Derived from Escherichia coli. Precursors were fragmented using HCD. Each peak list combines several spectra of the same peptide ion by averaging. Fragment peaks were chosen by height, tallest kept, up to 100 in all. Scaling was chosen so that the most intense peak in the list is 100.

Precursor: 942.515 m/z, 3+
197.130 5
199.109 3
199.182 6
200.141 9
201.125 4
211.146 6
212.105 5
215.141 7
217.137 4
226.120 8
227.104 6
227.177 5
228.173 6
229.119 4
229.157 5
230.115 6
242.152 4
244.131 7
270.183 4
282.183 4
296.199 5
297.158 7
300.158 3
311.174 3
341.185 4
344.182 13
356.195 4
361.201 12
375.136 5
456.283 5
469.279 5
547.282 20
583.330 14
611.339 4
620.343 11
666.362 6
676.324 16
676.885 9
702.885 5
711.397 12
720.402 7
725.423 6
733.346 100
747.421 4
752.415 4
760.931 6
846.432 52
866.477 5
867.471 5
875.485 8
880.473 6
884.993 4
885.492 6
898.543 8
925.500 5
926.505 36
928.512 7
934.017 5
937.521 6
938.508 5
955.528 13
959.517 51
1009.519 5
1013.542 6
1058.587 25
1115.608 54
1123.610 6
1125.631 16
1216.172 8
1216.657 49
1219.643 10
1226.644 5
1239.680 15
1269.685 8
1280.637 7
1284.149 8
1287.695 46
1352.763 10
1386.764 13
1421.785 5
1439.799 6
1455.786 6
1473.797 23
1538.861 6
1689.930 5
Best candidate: VKIDGTGNVAGLNISVATGVLLGEWWR
Certainty: very high
Formula: C128H205N35O37
Theoretical neutral mass: 2824.5236 Da
Source protein: Uncharacterized tRNA/rRNA methyltransferase YfiF (yfiF, P0AGJ5)
Residues: 315-341
Explained peaks:
* 199.182 = LL-CO internal
* 201.125 = IS internal
* 211.146 = b2-NH3
* 212.105 = ATG-H2O internal
* 227.177 = LL internal
* 228.173 = b2
* 229.119 = ID internal
* 230.115 = ATG internal
* 242.152 = AGL internal
* 270.183 = GVL internal
* 300.158 = LGE internal
* 356.195 = AGLN internal
* 361.201 = y2
* 456.283 = b4
* 547.282 = y3
* 611.339 = b13-H2O^2+
* 620.343 = b13^2+
* 676.324 = y4
* 676.885 = b14^2+
* 711.397 = b15-H2O^2+
* 720.402 = b15^2+
* 733.346 = y5
* 760.931 = b16-H2O^2+
* 846.432 = y6
* 866.477 = b9-H2O
* 867.471 = b9-NH3
* 875.485 = b19-H2O^2+
* 934.017 = b20^2+
* 937.521 = b10-H2O
* 938.508 = b10-NH3
* 955.528 = b10
* 959.517 = y7
* 1058.587 = y8
* 1115.608 = y9
* 1125.631 = b12
* 1216.657 = y10
* 1239.680 = b13
* 1269.685 = y11-H2O
* 1287.695 = y11
* 1352.763 = b14
* 1386.764 = y12
* 1421.785 = b15-H2O
* 1439.799 = b15
* 1455.786 = y13-H2O
* 1473.797 = y13
* 1538.861 = b16